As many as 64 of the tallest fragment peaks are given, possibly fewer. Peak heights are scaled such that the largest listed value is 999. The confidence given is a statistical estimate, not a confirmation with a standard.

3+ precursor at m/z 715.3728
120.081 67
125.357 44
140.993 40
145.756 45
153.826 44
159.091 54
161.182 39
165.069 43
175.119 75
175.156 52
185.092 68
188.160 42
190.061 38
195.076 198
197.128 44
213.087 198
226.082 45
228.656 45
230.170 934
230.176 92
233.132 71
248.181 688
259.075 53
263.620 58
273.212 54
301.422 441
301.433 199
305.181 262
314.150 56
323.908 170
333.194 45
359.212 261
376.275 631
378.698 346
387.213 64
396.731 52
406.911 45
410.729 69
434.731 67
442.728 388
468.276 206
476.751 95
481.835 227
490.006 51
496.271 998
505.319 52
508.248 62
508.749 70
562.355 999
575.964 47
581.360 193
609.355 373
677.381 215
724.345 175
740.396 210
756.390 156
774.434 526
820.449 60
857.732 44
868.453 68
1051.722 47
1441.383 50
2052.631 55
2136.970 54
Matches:
- [TMT6plex]-EHIMQM[Oxidation]LQNPDWK[TMT6plex] | 55%
- [TMT6plex]-EHIM[Oxidation]QMLQNPDWK[TMT6plex] | 40%
Source protein: Importin-5 (Ipo5, Q8BKC5) | Residues: 361-373 | Taxon: Mus musculus
Annotated peaks (first sequence):
120.081 67 ?
125.357 44 ?
140.993 40 ?
145.756 45 ?
153.826 44 ?
159.091 54 W immonium
161.182 39 ?
165.069 43 ?
175.119 75 ?
175.156 52 ?
185.092 68 int. PD-CO
188.160 42 ?
190.061 38 ?
195.076 198 ?
197.128 44 ?
213.087 198 int. PD
226.082 45 ?
228.656 45 ?
230.170 934 cleaved tag
230.176 92 ?
233.132 71 ?
248.181 688 ?
259.075 53 ?
263.620 58 ?
273.212 54 ?
301.422 441 ?
301.433 199 ?
305.181 262 b3 2+
314.150 56 ?
323.908 170 ?
333.194 45 ?
359.212 261 b1
376.275 631 y1
378.698 346 ?
387.213 64 ?
396.731 52 ?
406.911 45 ?
410.729 69 ?
434.731 67 b5 2+
442.728 388 ?
468.276 206 a2
476.751 95 ?
481.835 227 ?
490.006 51 ?
496.271 998 b2
505.319 52 ?
508.248 62 b6 2+
508.749 70 b6 2+ isotope
562.355 999 y2
575.964 47 ?
581.360 193 a3
609.355 373 b3
677.381 215 y3
724.345 175 ?
740.396 210 b4
756.390 156 ?
774.434 526 y4
820.449 60 ?
857.732 44 ?
868.453 68 b5
1051.722 47 ?
1441.383 50 ?
2052.631 55 ?
2136.970 54 ?

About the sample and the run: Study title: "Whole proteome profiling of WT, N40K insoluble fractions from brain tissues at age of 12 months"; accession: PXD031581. In terms of species, the sample is from Mus musculus. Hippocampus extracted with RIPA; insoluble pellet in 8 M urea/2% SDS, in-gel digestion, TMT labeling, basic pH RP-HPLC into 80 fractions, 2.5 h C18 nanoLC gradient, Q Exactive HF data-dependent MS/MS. Sample details: run type: fraction series; material: hippocampus; time: 12 months of age; extract: RIPA-insoluble fraction (8 M urea, 2% SDS); tmt mix: wild type and N40K transgenic; fraction: 28. The enzyme used for digestion was trypsin. The fragmentation method was HCD, and the measurements were made on Q Exactive HF.